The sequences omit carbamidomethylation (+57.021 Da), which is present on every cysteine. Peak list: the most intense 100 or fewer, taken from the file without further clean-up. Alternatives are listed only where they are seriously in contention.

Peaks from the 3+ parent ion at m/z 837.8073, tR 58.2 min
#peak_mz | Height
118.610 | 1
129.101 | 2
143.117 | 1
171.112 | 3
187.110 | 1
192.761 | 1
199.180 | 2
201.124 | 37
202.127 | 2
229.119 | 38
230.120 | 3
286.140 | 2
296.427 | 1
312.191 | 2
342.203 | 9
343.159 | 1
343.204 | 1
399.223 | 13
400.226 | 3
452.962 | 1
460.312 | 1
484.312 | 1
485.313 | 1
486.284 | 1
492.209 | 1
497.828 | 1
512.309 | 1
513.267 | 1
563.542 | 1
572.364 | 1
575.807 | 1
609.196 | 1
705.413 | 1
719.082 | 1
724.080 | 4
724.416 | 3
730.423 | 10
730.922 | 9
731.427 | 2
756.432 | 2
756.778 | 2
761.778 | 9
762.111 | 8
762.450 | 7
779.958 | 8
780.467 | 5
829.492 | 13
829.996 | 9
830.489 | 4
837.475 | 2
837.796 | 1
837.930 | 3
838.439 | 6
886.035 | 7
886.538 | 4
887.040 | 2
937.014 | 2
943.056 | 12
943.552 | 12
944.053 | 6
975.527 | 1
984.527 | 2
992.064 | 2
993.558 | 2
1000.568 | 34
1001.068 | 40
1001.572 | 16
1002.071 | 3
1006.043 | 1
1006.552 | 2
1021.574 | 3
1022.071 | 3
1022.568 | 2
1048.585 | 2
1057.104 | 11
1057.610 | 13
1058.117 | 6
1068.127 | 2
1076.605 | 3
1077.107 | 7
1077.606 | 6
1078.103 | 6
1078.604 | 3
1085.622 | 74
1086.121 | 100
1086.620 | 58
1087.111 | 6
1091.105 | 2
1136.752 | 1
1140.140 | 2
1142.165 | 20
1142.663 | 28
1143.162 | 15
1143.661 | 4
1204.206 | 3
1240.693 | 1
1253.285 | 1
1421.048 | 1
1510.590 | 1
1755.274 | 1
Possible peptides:
- DLIGIDNLVVPGREFIRLGSLSK (prob. 90%)
PTMs: none
Chemical formula: C113H191N31O33
Calculated mass: 2510.4221 Da
Precursor mass error: -8.7 ppm
Bond coverage: 9 of 22
Residues the ladder does not order: D1-L2, P11-K23
Fragment assignments: 1086.121 [y20++ isotope], 1085.622 [y20++], 1086.620 [y20++ 2nd isotope], 1001.068 [y18++ isotope], 229.119 [b2+], 201.124 [a2+], 1000.568 [y18++], 1142.663 [y21++ isotope], 1142.165 [y21++], 1001.572 [y18++ 2nd isotope], 1143.162 [y21++ 2nd isotope], 399.223 [b4+], 829.492 [y15++], 1057.610 [y19++ isotope], 943.552 [y17++ isotope], 943.056 [y17++], 1057.104 [y19++], 730.423 [y13++], 761.778 [y21+++], 730.922 [y13++ isotope], 829.996 [y15++ isotope], 342.203 [b3+], 762.111 [y21+++ isotope], 779.958 [y14++], 886.035 [y16++], 762.450 [y21+++ 2nd isotope], 1077.107 [y20-NH3++], 1077.606 [y20-NH3++ isotope], 1078.103 [y20-NH3++ 2nd isotope], 1058.117 [y19++ 2nd isotope], 944.053 [y17++ 2nd isotope], 780.467 [y14++ isotope], 1143.661 [y21++ 3rd isotope], 724.080 [y20+++], 886.538 [y16++ isotope], 1078.604 [y20-NH3++ 3rd isotope], 230.120 [b2+ isotope], 724.416 [y20+++ isotope], 171.112 [int(IG)], 1002.071 [y18++ 3rd isotope], 400.226 [b4+ isotope], 731.427 [y13++ 2nd isotope], 202.127 [a2+ isotope], 286.140 [int(GID)], 992.064 [y18-NH3++], 887.040 [y16++ 2nd isotope], 343.159 [int(IDN)], 484.312 [a5+], 343.204 [b3+ isotope], 512.309 [b5+], 143.117 [int(IG-CO)]

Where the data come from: The sample was obtained from Homo sapiens. The peptides result from digestion with trypsin. Peptide fragmentation: HCD.